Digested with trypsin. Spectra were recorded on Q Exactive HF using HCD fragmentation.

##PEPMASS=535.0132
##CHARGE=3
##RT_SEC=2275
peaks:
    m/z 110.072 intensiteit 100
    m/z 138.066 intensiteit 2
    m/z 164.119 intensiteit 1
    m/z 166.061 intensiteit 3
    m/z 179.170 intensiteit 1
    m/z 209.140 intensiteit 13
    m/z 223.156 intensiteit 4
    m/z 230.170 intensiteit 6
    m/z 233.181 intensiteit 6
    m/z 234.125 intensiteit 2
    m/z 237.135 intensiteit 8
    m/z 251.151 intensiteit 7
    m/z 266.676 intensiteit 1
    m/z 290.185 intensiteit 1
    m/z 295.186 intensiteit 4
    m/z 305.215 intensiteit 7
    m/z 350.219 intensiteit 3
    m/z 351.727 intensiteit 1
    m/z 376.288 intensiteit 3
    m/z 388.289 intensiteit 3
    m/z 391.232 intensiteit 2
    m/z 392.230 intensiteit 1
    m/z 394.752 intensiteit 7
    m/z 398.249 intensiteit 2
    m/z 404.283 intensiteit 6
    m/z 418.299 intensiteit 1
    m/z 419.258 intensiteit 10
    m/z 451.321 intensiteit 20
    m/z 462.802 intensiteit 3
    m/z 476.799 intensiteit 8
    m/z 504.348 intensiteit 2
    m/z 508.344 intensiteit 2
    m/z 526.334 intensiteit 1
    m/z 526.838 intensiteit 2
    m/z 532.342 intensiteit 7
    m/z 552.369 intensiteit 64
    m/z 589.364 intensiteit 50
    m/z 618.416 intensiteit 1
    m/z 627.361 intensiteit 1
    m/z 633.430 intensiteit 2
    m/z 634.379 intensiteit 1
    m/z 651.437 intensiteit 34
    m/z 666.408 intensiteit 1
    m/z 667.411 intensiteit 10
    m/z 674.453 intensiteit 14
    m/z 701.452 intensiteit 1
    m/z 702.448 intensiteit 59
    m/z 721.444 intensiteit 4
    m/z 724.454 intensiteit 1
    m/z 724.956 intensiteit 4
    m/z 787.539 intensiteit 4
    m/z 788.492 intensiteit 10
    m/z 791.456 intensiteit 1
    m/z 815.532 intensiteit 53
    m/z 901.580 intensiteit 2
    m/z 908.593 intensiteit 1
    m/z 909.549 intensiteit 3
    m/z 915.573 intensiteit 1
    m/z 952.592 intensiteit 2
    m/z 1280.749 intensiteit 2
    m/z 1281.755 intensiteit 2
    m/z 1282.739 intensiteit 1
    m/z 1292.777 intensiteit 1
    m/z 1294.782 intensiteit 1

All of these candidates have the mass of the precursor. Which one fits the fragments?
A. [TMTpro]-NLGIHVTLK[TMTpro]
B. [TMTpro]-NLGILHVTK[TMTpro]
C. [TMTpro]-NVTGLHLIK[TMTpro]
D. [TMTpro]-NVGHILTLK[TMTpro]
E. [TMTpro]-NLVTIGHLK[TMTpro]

Answer: B
Count of matched b and y ions: 6 for A, 14 for B, 2 for C, 2 for D and 4 for E.

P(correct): 0.99
Fragment annotation:
451.321 → y(1) +K[TMTpro]
552.369 → y(2) +T
651.437 → y(3) +V
788.492 → y(4) +H
394.752 → y(4)++
901.580 → y(5) +L
419.258 → b(1) +[TMTpro]-N
532.342 → b(2) +L
589.364 → b(3) +G
702.448 → b(4) +I
815.532 → b(5) +L
952.592 → b(6) +H
476.799 → b(6)++
526.334 → b(7)++ +V
633.430 → y(3)-H2O
504.348 → a(2)
674.453 → a(4)
787.539 → a(5)
209.140 → internal-HV-CO
223.156 → internal-LH-CO
237.135 → internal-HV
251.151 → internal-LH
350.219 → internal-LHV
110.072 → immonium H
305.215 → intact tag